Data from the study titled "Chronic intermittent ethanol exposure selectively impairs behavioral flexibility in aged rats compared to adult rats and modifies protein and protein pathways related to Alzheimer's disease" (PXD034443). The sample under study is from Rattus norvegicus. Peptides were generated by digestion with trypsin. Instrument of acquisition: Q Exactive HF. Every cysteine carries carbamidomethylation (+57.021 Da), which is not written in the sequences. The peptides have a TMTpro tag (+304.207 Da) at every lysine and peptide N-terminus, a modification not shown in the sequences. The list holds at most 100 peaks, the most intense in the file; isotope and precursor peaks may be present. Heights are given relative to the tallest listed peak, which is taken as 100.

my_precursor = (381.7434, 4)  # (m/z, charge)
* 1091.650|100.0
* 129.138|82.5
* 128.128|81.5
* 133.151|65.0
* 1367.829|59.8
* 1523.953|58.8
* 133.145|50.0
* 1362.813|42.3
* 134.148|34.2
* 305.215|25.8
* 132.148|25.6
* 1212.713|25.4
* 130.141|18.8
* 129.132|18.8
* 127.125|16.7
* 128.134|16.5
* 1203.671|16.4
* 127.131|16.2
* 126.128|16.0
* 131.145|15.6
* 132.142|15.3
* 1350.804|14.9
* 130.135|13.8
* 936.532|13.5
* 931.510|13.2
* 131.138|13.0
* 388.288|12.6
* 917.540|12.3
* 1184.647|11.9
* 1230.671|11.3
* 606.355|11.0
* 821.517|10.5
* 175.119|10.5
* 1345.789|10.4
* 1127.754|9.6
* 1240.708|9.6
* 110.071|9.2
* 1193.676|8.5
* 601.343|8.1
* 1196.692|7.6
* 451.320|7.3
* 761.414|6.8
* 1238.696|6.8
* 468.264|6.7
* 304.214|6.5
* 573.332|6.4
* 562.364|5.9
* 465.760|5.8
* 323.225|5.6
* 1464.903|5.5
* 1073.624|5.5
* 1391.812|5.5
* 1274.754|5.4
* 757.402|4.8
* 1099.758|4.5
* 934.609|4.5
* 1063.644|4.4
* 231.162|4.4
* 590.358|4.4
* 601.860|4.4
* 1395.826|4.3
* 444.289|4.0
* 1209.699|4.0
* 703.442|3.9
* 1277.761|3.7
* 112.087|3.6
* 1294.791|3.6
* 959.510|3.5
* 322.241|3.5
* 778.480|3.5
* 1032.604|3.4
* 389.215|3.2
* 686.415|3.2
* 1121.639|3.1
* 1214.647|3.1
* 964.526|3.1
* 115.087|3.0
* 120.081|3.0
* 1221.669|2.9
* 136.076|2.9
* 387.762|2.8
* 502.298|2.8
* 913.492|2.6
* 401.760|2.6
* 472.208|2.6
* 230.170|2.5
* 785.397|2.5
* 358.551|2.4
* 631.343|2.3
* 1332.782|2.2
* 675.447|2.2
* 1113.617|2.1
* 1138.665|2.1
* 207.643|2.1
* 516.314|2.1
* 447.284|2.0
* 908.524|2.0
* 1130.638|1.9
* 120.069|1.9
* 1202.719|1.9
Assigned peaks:
129.138: tag reporter
128.128: tag reporter
133.151: tag reporter
1523.953: prec
133.145: tag reporter
134.148: tag reporter
305.215: whole tag
132.148: tag reporter
130.141: tag reporter
129.132: tag reporter
127.125: tag reporter
128.134: tag reporter
127.131: tag reporter
126.128: tag reporter
131.145: tag reporter
132.142: tag reporter
130.135: tag reporter
131.138: tag reporter
917.540: b5
821.517: y4
451.320: y1
304.214: y2(2+)
573.332: b2-17
562.364: a2
934.609: y5
1063.644: y6
231.162: b1(2+)
590.358: b2
703.442: b3
112.087: imm R-17
686.415: b3-17
401.760: b4(2+)
358.551: b6(3+)
675.447: a3
Match: RELVDRK, probability 70%; alternatively REIVDRK, probability 20%
Mass alone cannot separate the I and L versions.